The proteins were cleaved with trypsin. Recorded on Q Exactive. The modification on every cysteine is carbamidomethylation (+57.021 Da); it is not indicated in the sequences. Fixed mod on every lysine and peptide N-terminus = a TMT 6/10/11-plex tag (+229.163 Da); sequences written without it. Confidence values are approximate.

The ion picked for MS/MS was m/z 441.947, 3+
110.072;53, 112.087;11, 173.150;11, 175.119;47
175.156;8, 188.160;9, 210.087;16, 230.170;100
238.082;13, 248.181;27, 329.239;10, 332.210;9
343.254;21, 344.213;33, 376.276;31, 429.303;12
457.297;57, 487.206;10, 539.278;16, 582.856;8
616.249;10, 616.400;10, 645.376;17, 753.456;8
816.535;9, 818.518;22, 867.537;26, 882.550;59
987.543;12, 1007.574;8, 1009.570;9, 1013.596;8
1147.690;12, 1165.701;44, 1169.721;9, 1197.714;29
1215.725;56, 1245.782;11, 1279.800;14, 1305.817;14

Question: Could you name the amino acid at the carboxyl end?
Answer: Arginine [R].

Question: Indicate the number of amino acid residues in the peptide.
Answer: Number of residues: 7.

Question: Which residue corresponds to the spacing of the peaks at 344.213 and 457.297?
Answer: The two peaks differ by 113.084; this matches leucine or isoleucine (L/I), residue mass 113.084.

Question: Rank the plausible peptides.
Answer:
- NLPHTKR (95%)

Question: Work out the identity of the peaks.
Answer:
110.072 → immonium H
112.087 → immonium R-NH3
175.119 → y1
230.170 → cleaved tag
344.213 → b1
429.303 → a2
457.297 → b2
616.400 → y3-NH3
753.456 → y4-NH3
867.537 → y5

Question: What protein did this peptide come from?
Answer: Teichoic acid translocation permease protein TagG (CV021_16975, A0A7Z1MX27), residues 11 to 17 (shared; other genes: 9).

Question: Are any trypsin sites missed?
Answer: 1 left uncut: after K6.

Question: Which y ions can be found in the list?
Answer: y1 and y5.

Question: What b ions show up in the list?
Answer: b1 and b2.